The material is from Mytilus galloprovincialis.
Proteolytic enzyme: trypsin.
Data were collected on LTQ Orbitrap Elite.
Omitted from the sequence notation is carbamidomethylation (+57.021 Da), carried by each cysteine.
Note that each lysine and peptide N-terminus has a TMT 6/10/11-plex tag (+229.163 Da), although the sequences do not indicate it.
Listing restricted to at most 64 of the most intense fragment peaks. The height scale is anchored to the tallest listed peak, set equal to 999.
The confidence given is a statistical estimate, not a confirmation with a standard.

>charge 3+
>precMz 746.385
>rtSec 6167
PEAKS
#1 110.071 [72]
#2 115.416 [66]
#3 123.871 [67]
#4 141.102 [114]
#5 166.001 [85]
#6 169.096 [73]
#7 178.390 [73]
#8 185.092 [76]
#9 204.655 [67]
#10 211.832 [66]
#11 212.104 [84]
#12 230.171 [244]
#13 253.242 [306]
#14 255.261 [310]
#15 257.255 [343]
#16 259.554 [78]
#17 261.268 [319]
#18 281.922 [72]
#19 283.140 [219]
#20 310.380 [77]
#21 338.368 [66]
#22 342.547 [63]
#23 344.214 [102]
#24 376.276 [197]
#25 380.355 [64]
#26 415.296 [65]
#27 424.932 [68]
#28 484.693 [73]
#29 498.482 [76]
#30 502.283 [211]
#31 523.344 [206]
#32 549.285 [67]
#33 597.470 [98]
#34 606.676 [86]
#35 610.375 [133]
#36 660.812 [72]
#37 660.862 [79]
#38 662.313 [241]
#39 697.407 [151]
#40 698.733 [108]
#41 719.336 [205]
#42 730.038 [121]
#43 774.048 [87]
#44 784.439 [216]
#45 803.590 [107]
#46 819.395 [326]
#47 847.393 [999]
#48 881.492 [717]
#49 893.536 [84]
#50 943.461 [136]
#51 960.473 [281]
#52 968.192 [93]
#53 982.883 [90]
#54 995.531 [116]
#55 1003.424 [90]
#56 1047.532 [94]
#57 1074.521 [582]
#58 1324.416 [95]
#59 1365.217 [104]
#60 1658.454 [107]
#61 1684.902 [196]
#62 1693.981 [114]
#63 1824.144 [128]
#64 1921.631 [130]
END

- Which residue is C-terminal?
  K, lysine.

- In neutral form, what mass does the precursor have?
  The calculation (m/z − 1.00728) × 3 returns 2236.133 Da.

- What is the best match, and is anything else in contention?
  - NSACGQLNPANPSSSFK	secure, 99%

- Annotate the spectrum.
  847.393: b6
881.492: y6
1074.521: b8
819.395: a6
960.473: b7
230.171: cleaved tag
662.313: b4
283.140: int NPA
784.439: y5
502.283: b3
523.344: y2
719.336: b5
376.276: y1
697.407: y4
610.375: y3
995.531: y7
141.102: int PA-CO
344.214: b1
212.104: int NP
185.092: int PS
169.096: int PA

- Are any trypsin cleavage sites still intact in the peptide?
  None.